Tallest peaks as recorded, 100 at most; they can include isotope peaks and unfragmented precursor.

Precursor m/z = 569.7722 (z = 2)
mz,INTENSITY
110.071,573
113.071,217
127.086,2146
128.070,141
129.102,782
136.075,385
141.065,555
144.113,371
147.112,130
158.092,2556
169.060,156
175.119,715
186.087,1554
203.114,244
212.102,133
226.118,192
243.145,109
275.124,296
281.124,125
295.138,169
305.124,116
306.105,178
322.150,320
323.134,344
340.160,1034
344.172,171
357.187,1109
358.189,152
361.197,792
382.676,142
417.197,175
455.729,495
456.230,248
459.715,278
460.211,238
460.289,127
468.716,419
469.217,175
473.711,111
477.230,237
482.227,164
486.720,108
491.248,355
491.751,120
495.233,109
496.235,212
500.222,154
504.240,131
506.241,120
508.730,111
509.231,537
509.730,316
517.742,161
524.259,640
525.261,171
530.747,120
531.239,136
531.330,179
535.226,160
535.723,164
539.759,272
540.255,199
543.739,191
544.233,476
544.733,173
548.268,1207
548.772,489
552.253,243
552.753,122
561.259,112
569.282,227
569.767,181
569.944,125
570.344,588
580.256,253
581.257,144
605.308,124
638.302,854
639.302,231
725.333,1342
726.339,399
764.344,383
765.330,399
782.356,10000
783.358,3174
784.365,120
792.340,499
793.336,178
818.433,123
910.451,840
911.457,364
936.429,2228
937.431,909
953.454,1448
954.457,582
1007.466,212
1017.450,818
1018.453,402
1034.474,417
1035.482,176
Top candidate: NAK(+43.01)GSNYWR
Estimated confidence: 90%
Other possibilities: nothing close
PTMs: carbamylation on K3; Theoretical neutral mass: 1137.5316 Da; Precursor error: -1.5 ppm; Intensity explained: 62%; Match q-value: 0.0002; Source protein: Protein disulfide-isomerase A3 (PDIA3, P30101); Residues: 272-280; Precursor neutral mass: 1137.530 Da
Explained peaks: 782.356 y6; 783.358 y6 M+1; 158.092 a2; 936.429 y7-NH3; 186.087 b2; 953.454 y7; 725.333 y5; 357.187 b3; 340.160 b3-NH3; 937.431 y7-NH3 M+1; 638.302 y4; 361.197 y2; 175.119 y1; 524.259 y3; 954.457 y7 M+1; 468.716 y7-NH3²⁺; 765.330 y6-NH3; 726.339 y5 M+1; 136.075 imm Y; 764.344 y6-H2O; 477.230 y7²⁺; 639.302 y4 M+1; 1007.466 y8-NH3; 569.767 precursor²⁺; 469.217 y7-NH3²⁺ M+1; 525.261 y3 M+1; 344.172 y2-NH3; 169.060 b2-NH3; 358.189 b3 M+1; 382.676 y6-H2O²⁺; 504.240 y8-NH3²⁺; 784.365 y6 M+2; 561.259 precursor-NH3²⁺; 473.711 b8-H2O²⁺; 243.145 int. AK(+43.01)

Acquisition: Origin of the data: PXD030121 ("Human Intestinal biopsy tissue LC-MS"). The sample was taken from Homo sapiens. The sample: material: colon biopsy tissue; clinical group: severe ulcerative colitis; treatment: none (no infliximab history). Protease used: trypsin. How were the spectra acquired? On Orbitrap Exploris 480, using HCD.